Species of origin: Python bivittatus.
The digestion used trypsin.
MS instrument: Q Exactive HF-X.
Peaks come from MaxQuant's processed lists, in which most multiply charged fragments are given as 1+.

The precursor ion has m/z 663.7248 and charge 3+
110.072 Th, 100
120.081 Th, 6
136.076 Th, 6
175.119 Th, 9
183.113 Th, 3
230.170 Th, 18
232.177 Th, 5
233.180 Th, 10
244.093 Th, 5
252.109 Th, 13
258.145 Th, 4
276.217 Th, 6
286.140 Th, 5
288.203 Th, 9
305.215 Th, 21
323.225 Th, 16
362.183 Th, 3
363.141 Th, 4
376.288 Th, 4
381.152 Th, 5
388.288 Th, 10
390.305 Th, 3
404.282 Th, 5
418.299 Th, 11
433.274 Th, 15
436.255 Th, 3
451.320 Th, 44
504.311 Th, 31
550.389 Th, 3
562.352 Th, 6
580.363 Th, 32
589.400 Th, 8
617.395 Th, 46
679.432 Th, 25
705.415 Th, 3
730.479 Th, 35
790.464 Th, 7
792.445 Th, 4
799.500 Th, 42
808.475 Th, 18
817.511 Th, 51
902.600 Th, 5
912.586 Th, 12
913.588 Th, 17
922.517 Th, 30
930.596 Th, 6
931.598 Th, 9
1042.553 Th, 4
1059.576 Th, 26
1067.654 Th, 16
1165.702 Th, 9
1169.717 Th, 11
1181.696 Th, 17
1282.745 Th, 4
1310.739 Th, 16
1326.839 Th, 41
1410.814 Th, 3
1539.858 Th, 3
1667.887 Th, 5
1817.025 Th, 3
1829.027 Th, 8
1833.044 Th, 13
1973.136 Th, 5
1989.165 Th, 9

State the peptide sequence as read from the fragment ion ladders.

The precursor appears at m/z 663.7248 with charge 3+; its neutral mass is 1988.153 Da.

We read the y series from the C-terminus, starting from water plus a proton (19.018):
y1 451.320: +432.302 = K(+304.21)
y2 580.363: +129.043 = E
y3 679.432: +99.069 = V
y4 808.475: +129.043 = E
y5 922.517: +114.042 = N
y6 1059.576: +137.059 = H
What remains between the final y ion and the whole peptide (MH+)? 929.58 = unidentified residues

b ions, from the N-terminus, starting at a proton (1.007):
b1 433.274: +432.267 = Q with the terminal +304.21
b2 504.311: +71.037 = A
b3 617.395: +113.084 = L/I
b4 730.479: +113.084 = L/I
b5 817.511: +87.032 = S
b6 930.596: +113.085 = L/I
b7 1067.654: +137.058 = H
b8 1181.696: +114.042 = N
b9 1310.739: +129.043 = E
What remains between the final b ion and the whole peptide (MH+, less water)? 660.41 = unidentified residues

Matched peptide: [TMTpro]-QAILSIHNEVEK[TMTpro]. Calculated mass: 1988.155 Da. Note that the steps do not separate L from I.

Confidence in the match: very high, 99%
Matched peaks:
- immonium H, 110.072
- b5, 817.511
- b3, 617.395
- y1, 451.320
- b5-H2O, 799.500
- b4, 730.479
- y2, 580.363
- b2, 504.311
- y5, 922.517
- y6, 1059.576
- y3, 679.432
- whole tag, 305.215
- y4, 808.475
- b8, 1181.696
- b9, 1310.739
- b7, 1067.654
- b1, 433.274
- int. HN, 252.109
- b6-H2O, 912.586
- prec, 1989.165
- a3, 589.400
- y4-H2O, 790.464
- b6, 930.596
- y2-H2O, 562.352
- int. HNE, 381.152
- int. NE, 244.093
- a6, 902.600
- y6-NH3, 1042.553
- int. HNE-H2O, 363.141
- a9, 1282.745
- b10++, 705.415